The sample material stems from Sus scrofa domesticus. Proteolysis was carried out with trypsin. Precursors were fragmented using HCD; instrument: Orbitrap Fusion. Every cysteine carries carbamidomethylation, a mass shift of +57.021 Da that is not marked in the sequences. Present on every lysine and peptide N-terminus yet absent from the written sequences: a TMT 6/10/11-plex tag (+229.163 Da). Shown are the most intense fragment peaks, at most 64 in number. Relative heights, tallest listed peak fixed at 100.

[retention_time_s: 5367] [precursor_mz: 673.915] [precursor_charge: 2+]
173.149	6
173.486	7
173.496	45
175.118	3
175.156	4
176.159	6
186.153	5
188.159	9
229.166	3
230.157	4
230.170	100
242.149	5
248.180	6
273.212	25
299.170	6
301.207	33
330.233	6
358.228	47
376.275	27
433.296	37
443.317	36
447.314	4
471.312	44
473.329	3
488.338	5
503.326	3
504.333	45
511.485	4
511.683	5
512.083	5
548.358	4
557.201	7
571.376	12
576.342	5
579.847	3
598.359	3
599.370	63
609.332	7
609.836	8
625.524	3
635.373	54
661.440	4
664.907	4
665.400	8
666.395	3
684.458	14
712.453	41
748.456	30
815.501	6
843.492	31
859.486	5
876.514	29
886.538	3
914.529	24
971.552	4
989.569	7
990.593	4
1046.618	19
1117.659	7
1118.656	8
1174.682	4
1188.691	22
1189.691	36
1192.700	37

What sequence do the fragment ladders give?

Precursor m/z 673.915 at 2+ works out to 1345.815 Da neutral mass.

Reading from the C-terminal end, the y series starts at water plus a proton (19.018):
y1 376.275: +357.257 = K(+229.16)
y2 433.296: +57.021 = G
y3 504.333: +71.037 = A
y4 635.373: +131.040 = M
y5 748.456: +113.083 = L/I
y6 876.514: +128.058 = Q
y8 1046.618: +170.104 = a gap consistent with A + V, or G + L/I
Whole peptide (MH+) minus the last y ion: 300.20 = A with the terminal +229.16

In the b series, reading runs from the N-terminus and begins at a proton (1.007):
b1 301.207: +300.200 = A with the terminal +229.16
b2 358.228: +57.021 = G
b3 471.312: +113.084 = L/I
b4 599.370: +128.058 = Q
b5 712.453: +113.083 = L/I
b6 843.492: +131.039 = M
b7 914.529: +71.037 = A
b8 971.552: +57.023 = G
Delta mass, final b ion to full peptide (MH+ minus water): 357.26 = K(+229.16)

The sequence assigned to this spectrum is AGIQIMAGK, and its computed mass is 1345.816 Da. The ladders do not distinguish L from I.

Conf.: very strong
Marked peaks: 230.170 is intact tag, 242.149 is int IQ, 273.212 is a1, 299.170 is int GIQ, 301.207 is b1, 330.233 is a2, 358.228 is b2, 376.275 is y1, 433.296 is y2, 443.317 is a3, 471.312 is b3, 504.333 is y3, 571.376 is a4, 599.370 is b4, 635.373 is y4, 664.907 is precursor-H2O++, 665.400 is precursor-NH3++, 684.458 is a5, 712.453 is b5, 748.456 is y5, 815.501 is a6, 843.492 is b6, 859.486 is y6-NH3, 876.514 is y6, 886.538 is a7, 914.529 is b7, 971.552 is b8, 1046.618 is y8